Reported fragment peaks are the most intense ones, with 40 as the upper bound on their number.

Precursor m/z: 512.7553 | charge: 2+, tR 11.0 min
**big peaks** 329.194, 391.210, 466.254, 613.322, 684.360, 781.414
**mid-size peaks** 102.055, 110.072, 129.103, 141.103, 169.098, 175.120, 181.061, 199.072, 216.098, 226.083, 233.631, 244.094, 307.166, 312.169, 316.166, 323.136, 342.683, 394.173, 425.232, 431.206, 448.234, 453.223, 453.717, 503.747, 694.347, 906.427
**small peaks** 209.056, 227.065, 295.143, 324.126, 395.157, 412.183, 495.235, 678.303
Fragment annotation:
102.06  a1
110.07  imm. H
141.10  int. PA-CO
169.10  int. PA
175.12  y1
216.10  a2
226.08  b2-H2O
227.07  b2-NH3
233.63  y4++
244.09  b2
307.17  y5++
312.17  y3-NH3
316.17  int. PAF
323.14  b3-H2O
329.19  y3
342.68  y6++
391.21  y7++
394.17  b4-H2O
395.16  b4-NH3
412.18  b4
448.23  y8++
453.22  int. PAFH
466.25  y4
503.75  prec-H2O++
613.32  y5
678.30  b6-H2O
684.36  y6
781.41  y7
Peptide candidates: {"ENPAFHPGR": "99%"}
Modified residues: none | Precursor mass error: +7.2 ppm | Backbone bonds with an ion: 7 of 8 | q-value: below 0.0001 | From protein: Phenylalanine--tRNA ligase beta subunit (pheT, A0A6N7IRY2) | Observed mass: 1023.496 Da

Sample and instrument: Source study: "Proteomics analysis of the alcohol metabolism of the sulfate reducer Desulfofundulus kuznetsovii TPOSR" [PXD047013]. Organism(s): Desulfofundulus sp. TPOSR. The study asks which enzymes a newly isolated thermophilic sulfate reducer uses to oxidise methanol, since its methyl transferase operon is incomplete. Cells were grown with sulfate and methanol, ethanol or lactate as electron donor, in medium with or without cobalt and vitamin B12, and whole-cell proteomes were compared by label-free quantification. Sample conditions: strain: TPOSR (DSM 110707); genome: GCF_011393055.1; material: cells; treatment: lactate (20 mM) as electron donor; time: mid-exponential phase. The enzyme used for digestion was trypsin. These are HCD spectra acquired on Orbitrap Exploris 480.